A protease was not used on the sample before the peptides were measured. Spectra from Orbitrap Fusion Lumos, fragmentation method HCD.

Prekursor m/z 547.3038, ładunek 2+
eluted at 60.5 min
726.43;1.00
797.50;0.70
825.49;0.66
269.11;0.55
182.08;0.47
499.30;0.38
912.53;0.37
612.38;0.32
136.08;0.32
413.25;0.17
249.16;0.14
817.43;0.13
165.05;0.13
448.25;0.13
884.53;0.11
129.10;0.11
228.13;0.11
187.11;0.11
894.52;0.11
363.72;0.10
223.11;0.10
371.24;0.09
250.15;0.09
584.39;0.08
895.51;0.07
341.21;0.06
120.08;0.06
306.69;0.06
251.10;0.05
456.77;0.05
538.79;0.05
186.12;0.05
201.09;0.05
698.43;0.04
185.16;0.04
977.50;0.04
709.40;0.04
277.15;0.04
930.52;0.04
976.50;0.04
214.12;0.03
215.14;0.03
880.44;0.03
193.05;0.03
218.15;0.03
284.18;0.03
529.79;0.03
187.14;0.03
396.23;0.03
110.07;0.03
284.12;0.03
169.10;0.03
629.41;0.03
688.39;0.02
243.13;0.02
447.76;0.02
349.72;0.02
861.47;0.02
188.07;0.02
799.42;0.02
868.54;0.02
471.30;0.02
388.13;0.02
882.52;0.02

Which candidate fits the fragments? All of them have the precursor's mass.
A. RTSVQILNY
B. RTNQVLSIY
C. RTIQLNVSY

Option C: RTIQLNVSY. Ion matches (b and y): 3 for A, 3 for B and 13 for C.

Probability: 99%
Identified fragments: {"y1 +Y": 182.08, "y2 +S": 269.11, "b3 +RTI": 371.24, "b4 +Q": 499.30, "b4(2+)": 250.15, "b5 +L": 612.38, "b5(2+)": 306.69, "b6 +N": 726.43, "b6(2+)": 363.72, "b7 +V": 825.49, "b7(2+)": 413.25, "b8 +S": 912.53, "b8(2+)": 456.77, "y2-18": 251.10, "b6-17": 709.40, "b8-18": 894.52, "b8-17": 895.51, "b8-18(2+)": 447.76, "b8-17(2+)": 448.25, "a4": 471.30, "a5": 584.39, "a6": 698.43, "a7": 797.50, "a8": 884.53, "precursor-17(2+)": 538.79, "internal VS-18": 169.10, "internal NV-28": 186.12, "internal VS": 187.11, "internal TI-28": 187.14, "internal NV": 214.12, "internal TI": 215.14, "internal LN": 228.13, "imm. Y": 136.08}